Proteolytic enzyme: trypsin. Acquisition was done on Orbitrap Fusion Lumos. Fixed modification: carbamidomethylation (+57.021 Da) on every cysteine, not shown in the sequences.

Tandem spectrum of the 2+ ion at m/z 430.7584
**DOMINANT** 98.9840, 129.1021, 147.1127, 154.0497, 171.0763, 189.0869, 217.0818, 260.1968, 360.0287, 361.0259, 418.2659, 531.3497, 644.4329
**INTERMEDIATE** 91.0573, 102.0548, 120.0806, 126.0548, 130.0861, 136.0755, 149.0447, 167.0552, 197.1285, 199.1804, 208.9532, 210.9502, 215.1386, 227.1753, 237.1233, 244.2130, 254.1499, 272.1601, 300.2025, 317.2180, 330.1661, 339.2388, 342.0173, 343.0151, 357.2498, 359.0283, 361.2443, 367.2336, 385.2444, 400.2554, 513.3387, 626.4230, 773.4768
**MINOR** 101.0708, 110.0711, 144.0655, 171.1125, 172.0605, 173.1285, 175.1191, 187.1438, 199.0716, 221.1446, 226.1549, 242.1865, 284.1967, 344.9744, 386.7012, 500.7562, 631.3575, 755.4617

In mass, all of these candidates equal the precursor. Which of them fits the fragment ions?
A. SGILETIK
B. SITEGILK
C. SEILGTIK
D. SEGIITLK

C, which is SEILGTIK.

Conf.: 99%
Ion assignments:
147.1127 → y1
260.1968 → y2
361.2443 → y3
418.2659 → y4
531.3497 → y5
644.4329 → y6
773.4768 → y7
217.0818 → b2
330.1661 → b3
129.1021 → y1-H2O
130.0861 → y1-NH3
242.1865 → y2-H2O
400.2554 → y4-H2O
513.3387 → y5-H2O
626.4230 → y6-H2O
755.4617 → y7-H2O
199.0716 → b2-H2O
189.0869 → a2
171.1125 → internal-LG
187.1438 → internal-TI-CO
197.1285 → internal-TI-H2O
199.1804 → internal-IL-CO
215.1386 → internal-TI
227.1753 → internal-IL
254.1499 → internal-LGT-H2O
272.1601 → internal-LGT
284.1967 → internal-ILG
385.2444 → internal-ILGT
102.0548 → immonium E